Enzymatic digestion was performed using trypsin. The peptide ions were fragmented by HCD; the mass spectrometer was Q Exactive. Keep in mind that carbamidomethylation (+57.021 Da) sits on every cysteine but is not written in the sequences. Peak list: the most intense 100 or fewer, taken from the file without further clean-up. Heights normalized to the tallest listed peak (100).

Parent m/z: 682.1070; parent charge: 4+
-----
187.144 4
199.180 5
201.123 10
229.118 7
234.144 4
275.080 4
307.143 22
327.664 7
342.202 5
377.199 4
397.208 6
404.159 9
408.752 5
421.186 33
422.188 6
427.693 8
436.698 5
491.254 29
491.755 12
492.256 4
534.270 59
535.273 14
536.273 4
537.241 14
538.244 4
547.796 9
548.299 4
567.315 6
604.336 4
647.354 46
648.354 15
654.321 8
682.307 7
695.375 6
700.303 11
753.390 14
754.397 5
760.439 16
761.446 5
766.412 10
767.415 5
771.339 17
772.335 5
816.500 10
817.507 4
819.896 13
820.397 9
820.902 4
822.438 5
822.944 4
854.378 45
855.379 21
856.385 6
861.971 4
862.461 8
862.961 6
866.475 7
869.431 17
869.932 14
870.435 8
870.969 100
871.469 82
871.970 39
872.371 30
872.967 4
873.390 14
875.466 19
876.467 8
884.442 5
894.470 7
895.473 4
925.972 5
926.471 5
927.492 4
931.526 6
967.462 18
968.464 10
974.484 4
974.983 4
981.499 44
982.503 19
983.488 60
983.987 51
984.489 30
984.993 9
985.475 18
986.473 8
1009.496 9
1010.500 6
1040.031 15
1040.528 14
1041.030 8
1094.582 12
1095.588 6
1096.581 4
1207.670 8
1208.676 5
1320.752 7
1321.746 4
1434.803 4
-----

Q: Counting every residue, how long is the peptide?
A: Residue count: 24.

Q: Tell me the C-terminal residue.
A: That is lysine (K).

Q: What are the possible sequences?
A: GVNHEYATIPGVREDVLDILLNCK, confident

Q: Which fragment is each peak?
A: internal LD-CO at 201.12 | internal LD at 229.12 | internal NC at 275.08 | y2 at 307.14 | internal LDI at 342.20 | y3-NH3 at 404.16 | y3 at 421.19 | y3 isotope at 422.19 | b8-H2O(2+) at 427.69 | b8(2+) at 436.70 | y4 at 534.27 | y4 isotope at 535.27 | y4 2nd isotope at 536.27 | b5 at 537.24 | b5 isotope at 538.24 | y5 at 647.35 | y5 isotope at 648.35 | internal PGVRED at 654.32 | b6 at 700.30 | y6 at 760.44 | y6 isotope at 761.45 | b7 at 771.34 | b7 isotope at 772.34 | b15(2+) at 819.90 | b15(2+) isotope at 820.40 | b15(2+) 2nd isotope at 820.90 | y14(2+) at 822.44 | y14(2+) isotope at 822.94 | b8-H2O at 854.38 | b8-H2O isotope at 855.38 | b8-H2O 2nd isotope at 856.39 | y15-H2O(2+) at 861.97 | y15-NH3(2+) at 862.46 | y15-NH3(2+) isotope at 862.96 | b16(2+) at 869.43 | b16(2+) isotope at 869.93 | b16(2+) 2nd isotope at 870.44 | y15(2+) at 870.97 | y15(2+) isotope at 871.47 | y15(2+) 2nd isotope at 871.97 | y7 at 875.47 | y7 isotope at 876.47 | b17(2+) at 925.97 | b17(2+) isotope at 926.47 | b9-H2O at 967.46 | b9-H2O isotope at 968.46 | b18-H2O(2+) at 974.48 | b18-H2O(2+) isotope at 974.98 | b18(2+) at 983.49 | b18(2+) isotope at 983.99 | b18(2+) 2nd isotope at 984.49 | b18(2+) 3rd isotope at 984.99 | b9 at 985.48 | b9 isotope at 986.47 | b19(2+) at 1040.03 | b19(2+) isotope at 1040.53 | b19(2+) 2nd isotope at 1041.03

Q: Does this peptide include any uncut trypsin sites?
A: The number of missed sites is 1: after R13.

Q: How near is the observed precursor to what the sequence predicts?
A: With a calculated m/z of 682.1049, the error comes to +3.1 ppm.

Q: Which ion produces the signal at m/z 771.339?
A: The annotation at m/z 771.339 is b7, which stands for the first 7 residues (GVNHEYA), charge 1+.

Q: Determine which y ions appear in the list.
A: y2, y3, y4, y5, y6, y7, y14 and y15.